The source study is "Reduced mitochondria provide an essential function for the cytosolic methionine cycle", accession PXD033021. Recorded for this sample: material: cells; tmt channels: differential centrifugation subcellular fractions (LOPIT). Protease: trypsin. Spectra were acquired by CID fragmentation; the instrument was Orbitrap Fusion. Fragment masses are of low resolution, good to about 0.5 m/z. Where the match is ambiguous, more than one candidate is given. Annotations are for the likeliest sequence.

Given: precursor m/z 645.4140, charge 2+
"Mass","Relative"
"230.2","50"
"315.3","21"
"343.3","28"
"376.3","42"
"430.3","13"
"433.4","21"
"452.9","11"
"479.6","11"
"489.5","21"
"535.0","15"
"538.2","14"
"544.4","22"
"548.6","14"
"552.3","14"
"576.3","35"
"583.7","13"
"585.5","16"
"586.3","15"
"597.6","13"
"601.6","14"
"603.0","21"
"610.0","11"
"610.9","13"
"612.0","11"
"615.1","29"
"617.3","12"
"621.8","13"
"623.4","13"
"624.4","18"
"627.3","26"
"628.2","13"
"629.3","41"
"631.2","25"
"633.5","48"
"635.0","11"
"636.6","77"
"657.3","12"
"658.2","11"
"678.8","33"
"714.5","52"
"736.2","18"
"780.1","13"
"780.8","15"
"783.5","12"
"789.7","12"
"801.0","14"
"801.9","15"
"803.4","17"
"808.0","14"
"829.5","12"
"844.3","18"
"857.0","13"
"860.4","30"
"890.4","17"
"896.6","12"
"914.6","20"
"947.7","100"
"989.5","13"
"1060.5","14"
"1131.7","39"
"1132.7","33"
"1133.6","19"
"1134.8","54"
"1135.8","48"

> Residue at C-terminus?
K, lysine.

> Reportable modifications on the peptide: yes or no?
Yes, the peptide has a TMT 6/10/11-plex tag on the N-terminus and a TMT 6/10/11-plex tag on K9.

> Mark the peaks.
y(1) = 376.3, y(2) = 489.5, y(3) = 576.3, y(4) = 633.5, y(7) = 860.4, y(8) = 947.7, b(1) = 343.3, b(2) = 430.3, b(4) = 544.4, b(6) = 714.5, b(8) = 914.6, b(7)-H2O = 783.5, b(8)-H2O = 896.6, a(1) = 315.3, p-H2O++ = 636.6

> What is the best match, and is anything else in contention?
[TMT6plex]-ISGGLGSIK[TMT6plex] (confident)

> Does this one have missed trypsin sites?
There are none.